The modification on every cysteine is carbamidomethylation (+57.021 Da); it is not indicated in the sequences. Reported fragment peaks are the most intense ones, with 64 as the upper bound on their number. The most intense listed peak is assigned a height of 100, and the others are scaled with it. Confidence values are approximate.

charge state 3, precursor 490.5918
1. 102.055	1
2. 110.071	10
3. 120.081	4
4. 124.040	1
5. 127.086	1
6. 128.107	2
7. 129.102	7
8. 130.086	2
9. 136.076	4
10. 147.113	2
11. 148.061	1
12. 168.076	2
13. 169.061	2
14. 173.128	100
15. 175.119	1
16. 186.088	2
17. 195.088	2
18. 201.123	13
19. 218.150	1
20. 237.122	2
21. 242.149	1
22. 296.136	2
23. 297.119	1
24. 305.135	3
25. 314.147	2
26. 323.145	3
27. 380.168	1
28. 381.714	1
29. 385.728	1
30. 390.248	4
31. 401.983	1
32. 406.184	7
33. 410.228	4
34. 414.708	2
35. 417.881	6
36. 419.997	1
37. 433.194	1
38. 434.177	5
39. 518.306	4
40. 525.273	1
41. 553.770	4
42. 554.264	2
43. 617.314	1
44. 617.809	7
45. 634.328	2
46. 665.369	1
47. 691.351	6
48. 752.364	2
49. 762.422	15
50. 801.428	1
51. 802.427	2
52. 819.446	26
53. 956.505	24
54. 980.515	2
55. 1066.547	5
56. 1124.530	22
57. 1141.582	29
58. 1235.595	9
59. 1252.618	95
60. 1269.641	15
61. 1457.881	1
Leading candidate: SLQGQHGPFQSRK (confidence 0.99)
Modified residues: none
Molecular formula: C63H100N22O19
Error: +0.0 ppm
Bonds covered: 9 of 12
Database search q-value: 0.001
Specificity: one end was not made by the enzyme
Order not fixed by the main ion series: S1-L2, G4-Q5, S11-R12
Ions assigned:
1. 102.055	1 = unknown
2. 110.071	10 = imm(H)
3. 120.081	4 = imm(F)
4. 124.040	1 = unknown
5. 127.086	1 = unknown
6. 128.107	2 = unknown
7. 129.102	7 = y1-H2O
8. 130.086	2 = y1-NH3
9. 136.076	4 = unknown
10. 147.113	2 = y1
11. 148.061	1 = unknown
12. 168.076	2 = unknown
13. 169.061	2 = unknown
14. 173.128	100 = a2
15. 175.119	1 = unknown
16. 186.088	2 = int. QG
17. 195.088	2 = int. HG
18. 201.123	13 = b2
19. 218.150	1 = unknown
20. 237.122	2 = unknown
21. 242.149	1 = int. LQ
22. 296.136	2 = unknown
23. 297.119	1 = unknown
24. 305.135	3 = unknown
25. 314.147	2 = int. QGQ
26. 323.145	3 = int. GQH
27. 380.168	1 = int. GQHG
28. 381.714	1 = y6²⁺
29. 385.728	1 = unknown
30. 390.248	4 = y3
31. 401.983	1 = unknown
32. 406.184	7 = unknown
33. 410.228	4 = y7²⁺
34. 414.708	2 = unknown
35. 417.881	6 = unknown
36. 419.997	1 = unknown
37. 433.194	1 = unknown
38. 434.177	5 = unknown
39. 518.306	4 = y4
40. 525.273	1 = unknown
41. 553.770	4 = unknown
42. 554.264	2 = unknown
43. 617.314	1 = unknown
44. 617.809	7 = unknown
45. 634.328	2 = unknown
46. 665.369	1 = y5
47. 691.351	6 = unknown
48. 752.364	2 = unknown
49. 762.422	15 = y6
50. 801.428	1 = y7-H2O
51. 802.427	2 = y7-NH3
52. 819.446	26 = y7
53. 956.505	24 = y8
54. 980.515	2 = unknown
55. 1066.547	5 = y9-H2O
56. 1124.530	22 = unknown
57. 1141.582	29 = y10
58. 1235.595	9 = unknown
59. 1252.618	95 = y11-NH3
60. 1269.641	15 = y11
61. 1457.881	1 = unknown

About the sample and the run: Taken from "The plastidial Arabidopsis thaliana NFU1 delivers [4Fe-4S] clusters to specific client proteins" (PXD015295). Biological source: Arabidopsis thaliana. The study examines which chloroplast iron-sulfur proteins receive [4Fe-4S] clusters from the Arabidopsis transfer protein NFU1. The proteins were cleaved with trypsin. Instrument: Q Exactive. These are deconvoluted peaks, so an ion of higher charge, the precursor included, can appear at its 1+ m/z.